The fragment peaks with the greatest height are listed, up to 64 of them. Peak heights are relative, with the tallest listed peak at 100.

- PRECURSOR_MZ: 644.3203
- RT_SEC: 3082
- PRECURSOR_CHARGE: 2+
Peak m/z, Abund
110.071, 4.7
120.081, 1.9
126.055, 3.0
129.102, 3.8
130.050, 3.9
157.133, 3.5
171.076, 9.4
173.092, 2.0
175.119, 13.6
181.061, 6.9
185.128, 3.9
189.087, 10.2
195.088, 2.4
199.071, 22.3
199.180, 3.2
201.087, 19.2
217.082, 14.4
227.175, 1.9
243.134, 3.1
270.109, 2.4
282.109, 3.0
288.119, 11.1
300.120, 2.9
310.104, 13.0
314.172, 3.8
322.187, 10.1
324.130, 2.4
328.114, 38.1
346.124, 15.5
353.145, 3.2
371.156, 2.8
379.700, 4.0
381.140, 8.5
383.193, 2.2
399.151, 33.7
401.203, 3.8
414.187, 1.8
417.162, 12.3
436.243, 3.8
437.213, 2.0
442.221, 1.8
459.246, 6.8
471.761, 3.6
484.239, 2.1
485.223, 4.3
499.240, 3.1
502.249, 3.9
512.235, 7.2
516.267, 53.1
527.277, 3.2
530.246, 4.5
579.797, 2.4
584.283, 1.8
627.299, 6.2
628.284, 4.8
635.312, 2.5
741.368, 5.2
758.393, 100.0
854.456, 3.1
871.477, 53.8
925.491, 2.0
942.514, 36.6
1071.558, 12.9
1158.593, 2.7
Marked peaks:
- 175.12: y1
- 322.19: y2
- 459.25: y3
- 516.27: y4
- 758.39: y6
- 379.70: y6^2+
- 871.48: y7
- 436.24: y7^2+
- 942.51: y8
- 471.76: y8^2+
- 1071.56: y9
- 1158.59: y10
- 579.80: y10^2+
- 217.08: b2
- 346.12: b3
- 417.16: b4
- 530.25: b5
- 442.22: y3-17
- 499.24: y4-17
- 627.30: y5-18
- 628.28: y5-17
- 741.37: y6-17
- 854.46: y7-17
- 925.49: y8-17
- 527.28: y9-18^2+
- 199.07: b2-18
- 328.11: b3-18
- 399.15: b4-18
- 512.24: b5-18
- 189.09: a2
- 502.25: a5
- 635.31: p-18^2+
- 157.13: internal-AL-28
- 173.09: internal-EA-28
- 185.13: internal-AL
- 195.09: internal-GH
- 199.18: internal-LL-28
- 201.09: internal-EA
- 227.18: internal-LL
- 243.13: internal-LE
- 270.11: internal-SEA-18
- 288.12: internal-SEA
- 314.17: internal-EAL
- 324.13: internal-EGH
- 401.20: internal-SEAL
- 437.21: internal-LEGH
- 110.07: immonium H
- 120.08: immonium F
Likeliest peptide: ESEALLEGHFR (very high)
PTMs: none
Chemical formula: C56H86N16O19
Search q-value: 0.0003
Measured neutral mass: 1286.626 Da

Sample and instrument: The peptides result from digestion with trypsin. Spectra from Orbitrap Exploris 480, fragmentation method HCD.